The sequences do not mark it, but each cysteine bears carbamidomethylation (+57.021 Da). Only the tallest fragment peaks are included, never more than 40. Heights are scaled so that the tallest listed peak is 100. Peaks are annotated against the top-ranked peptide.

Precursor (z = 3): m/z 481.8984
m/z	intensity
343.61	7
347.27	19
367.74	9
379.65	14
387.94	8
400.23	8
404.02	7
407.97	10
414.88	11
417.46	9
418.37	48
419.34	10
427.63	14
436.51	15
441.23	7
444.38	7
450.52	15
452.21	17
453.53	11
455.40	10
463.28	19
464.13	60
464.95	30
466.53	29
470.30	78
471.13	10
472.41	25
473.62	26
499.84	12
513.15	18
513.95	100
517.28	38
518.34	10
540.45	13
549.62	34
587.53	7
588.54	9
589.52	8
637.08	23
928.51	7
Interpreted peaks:
mz,ion
347.27,y3
418.37,y4
517.28,y5
387.94,y8^2
453.53,y9^2
407.97,b8^2
464.13,b9^2
513.95,b10^2
549.62,b11^2
400.23,y4-H2O
444.38,y9-H2O^2
455.40,b9-H2O^2
540.45,b11-H2O^2
419.34,y4 iso1
518.34,y5 iso1
Best candidate: HCGLAMSGLVADGR, confident
Modified residues: only the fixed ones; Formula: C58H98N20O19S2; Precursor error: -1.7 ppm; Matched intensity: 47%; Backbone bonds with an ion: 6 of 13; Source protein: Proteasome subunit alpha type (ACA1_072980, L8HDS9); Precursor neutral mass: 1442.673 Da

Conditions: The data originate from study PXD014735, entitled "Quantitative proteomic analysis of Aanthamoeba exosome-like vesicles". Sample: Acanthamoeba castellanii. Experimental condition: strain: ATCC 30010; material: extracellular vesicles from culture supernatant; medium: PYG medium (proteose peptone yeast extract glucose); extract: exosome-like vesicle protein, trypsin digest, desalted. Proteins were cut into peptides with trypsin. Peptides were fragmented with CID and the spectra were recorded on LTQ Orbitrap. Expect fragment mass errors of up to 0.5 m/z.